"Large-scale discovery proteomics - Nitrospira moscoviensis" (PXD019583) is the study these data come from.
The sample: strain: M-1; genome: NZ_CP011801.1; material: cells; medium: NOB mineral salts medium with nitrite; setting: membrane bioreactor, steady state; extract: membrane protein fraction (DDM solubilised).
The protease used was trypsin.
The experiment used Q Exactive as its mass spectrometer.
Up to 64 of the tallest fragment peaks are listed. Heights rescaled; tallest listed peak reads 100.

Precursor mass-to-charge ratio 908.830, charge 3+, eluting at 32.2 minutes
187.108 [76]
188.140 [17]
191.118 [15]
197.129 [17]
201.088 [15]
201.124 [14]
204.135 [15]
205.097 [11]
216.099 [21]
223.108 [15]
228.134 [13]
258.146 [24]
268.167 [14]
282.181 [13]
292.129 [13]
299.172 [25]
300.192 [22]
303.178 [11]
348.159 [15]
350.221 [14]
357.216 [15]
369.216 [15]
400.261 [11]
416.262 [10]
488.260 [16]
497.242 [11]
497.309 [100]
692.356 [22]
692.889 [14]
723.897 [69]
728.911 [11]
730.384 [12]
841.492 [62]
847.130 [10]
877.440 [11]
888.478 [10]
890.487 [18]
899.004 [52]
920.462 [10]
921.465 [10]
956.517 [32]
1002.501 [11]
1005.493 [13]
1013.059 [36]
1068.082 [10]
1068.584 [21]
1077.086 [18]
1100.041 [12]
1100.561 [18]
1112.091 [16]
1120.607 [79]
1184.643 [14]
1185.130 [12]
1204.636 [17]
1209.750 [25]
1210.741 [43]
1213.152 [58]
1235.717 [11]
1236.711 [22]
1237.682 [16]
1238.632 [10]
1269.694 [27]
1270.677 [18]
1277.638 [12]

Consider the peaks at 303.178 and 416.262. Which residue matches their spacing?
Between the peaks lies a gap of 113.084, matching leucine or isoleucine (L/I), for which the residue mass is 113.084.

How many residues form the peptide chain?
Peptide length = 24 residues.

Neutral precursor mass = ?
The expression (m/z − 1.00728) × 3 evaluates to 2723.468 Da.

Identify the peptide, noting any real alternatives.
#1 SVLGQSQLDDLLAKREQINAELQR - 0.99

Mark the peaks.
303.18 = y2, 416.26 = y3, 730.38 = y6, 692.89 = y11 2+, 841.49 = y14 2+, 899.00 = y15 2+, 956.52 = y16 2+, 1013.06 = y17 2+, 1077.09 = y18 2+, 1120.61 = y19 2+, 1184.64 = y20 2+, 1213.15 = y21 2+, 1269.69 = y22 2+, 187.11 = b2, 300.19 = b3, 357.22 = b4, 890.49 = y15-NH3 2+, 1068.08 = y18-H2O 2+, 1068.58 = y18-NH3 2+, 1112.09 = y19-NH3 2+, 1204.64 = y21-NH3 2+, 282.18 = b3-H2O, 201.09 = int. AE, 216.10 = int. QS, 228.13 = int. IN, 299.17 = int. LGQ

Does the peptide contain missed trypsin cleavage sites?
2 in total, after K14 and R15.

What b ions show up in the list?
b2, b3 and b4.

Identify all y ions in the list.
y2, y3, y6, y11, y14, y15, y16, y17, y18, y19, y20, y21 and y22.